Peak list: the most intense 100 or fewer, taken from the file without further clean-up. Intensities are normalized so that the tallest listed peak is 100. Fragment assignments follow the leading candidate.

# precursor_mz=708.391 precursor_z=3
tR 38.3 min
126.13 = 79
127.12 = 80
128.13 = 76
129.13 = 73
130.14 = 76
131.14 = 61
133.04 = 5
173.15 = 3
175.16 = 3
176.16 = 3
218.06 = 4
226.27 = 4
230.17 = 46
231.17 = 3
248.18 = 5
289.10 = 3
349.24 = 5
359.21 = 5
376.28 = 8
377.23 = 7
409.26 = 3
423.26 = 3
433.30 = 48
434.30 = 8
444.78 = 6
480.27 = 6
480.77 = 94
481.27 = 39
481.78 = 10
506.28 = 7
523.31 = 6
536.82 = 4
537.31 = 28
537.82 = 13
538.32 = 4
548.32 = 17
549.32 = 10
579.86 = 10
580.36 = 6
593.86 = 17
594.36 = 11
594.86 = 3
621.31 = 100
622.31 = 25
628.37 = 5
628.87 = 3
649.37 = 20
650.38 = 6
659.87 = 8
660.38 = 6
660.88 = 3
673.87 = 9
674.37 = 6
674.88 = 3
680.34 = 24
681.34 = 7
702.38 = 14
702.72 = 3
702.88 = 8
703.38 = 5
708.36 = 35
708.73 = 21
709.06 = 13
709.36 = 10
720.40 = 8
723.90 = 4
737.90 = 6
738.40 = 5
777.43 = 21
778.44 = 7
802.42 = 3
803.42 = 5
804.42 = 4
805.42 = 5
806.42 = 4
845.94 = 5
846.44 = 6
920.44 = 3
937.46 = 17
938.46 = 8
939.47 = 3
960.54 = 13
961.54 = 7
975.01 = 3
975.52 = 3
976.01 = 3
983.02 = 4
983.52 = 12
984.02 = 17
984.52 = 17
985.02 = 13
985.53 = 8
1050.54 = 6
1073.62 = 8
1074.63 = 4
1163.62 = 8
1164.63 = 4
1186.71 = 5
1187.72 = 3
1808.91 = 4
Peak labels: y1 +K(tmt) (376.28), y2 +G (433.30), y3 +D (548.32), y4 +T (649.37), y5 +A (720.40), y6 +G (777.43), y7 +C(cam) (937.46), y8 +L (1050.54), y9 +L (1163.62), b1 +(tmt)-E (359.21), b3 2+ +K(tmt)E (423.26), b4 +D (960.54), b4 2+ (480.77), b5 +L (1073.62), b5 2+ (537.31), b6 +L (1186.71), b6 2+ (593.86), b7 2+ +C(cam) (673.87), b8 2+ +G (702.38), b9 2+ +A (737.90), b11 2+ +TD (845.94), C(cam)G internal (218.06), C(cam)GA internal (289.10), immonium C(cam) (133.04), intact tag (230.17), tag reporter (126.13), tag reporter (127.12), tag reporter (128.13), tag reporter (129.13), tag reporter (130.14), tag reporter (131.14), intact tag 13C (231.17), y2 13C (434.30), b4 2+ 13C (481.27), b4 2+ 13C2 (481.78), b5 2+ 13C (537.82), b5 2+ 13C2 (538.32), y3 13C (549.32), b6 2+ 13C (594.36), b6 2+ 13C2 (594.86), y4 13C (650.38), b7 2+ 13C (674.37), b7 2+ 13C2 (674.88), b8 2+ 13C (702.88), b8 2+ 13C2 (703.38), b9 2+ 13C (738.40), y6 13C (778.44), b11 2+ 13C (846.44), y7 13C (938.46), y7 13C2 (939.47), b4 13C (961.54), b5 13C (1074.63), y9 13C (1164.63), b6 13C (1187.72)
Peptide call: (tmt)-EK(tmt)EDLLC(cam)GATDGK(tmt) (99%)
Modified residues: a TMT 6/10/11-plex tag on the N-terminus, a TMT 6/10/11-plex tag on K2, carbamidomethylation on C7 and a TMT 6/10/11-plex tag on K13 | Chemical formula: C82[13C]12H158N19[15N]3O30S | Intensity explained: 70% | Backbone bonds with an ion: 11 of 12 | Organism: Homo sapiens | Neutral mass: 2122.151 Da | Order taken from the database: K2-E3

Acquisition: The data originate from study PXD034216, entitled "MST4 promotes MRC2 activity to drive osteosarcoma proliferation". This sample is of Homo sapiens origin. Digestion of the proteins employed trypsin. Instrument: Orbitrap Fusion; fragmentation: HCD.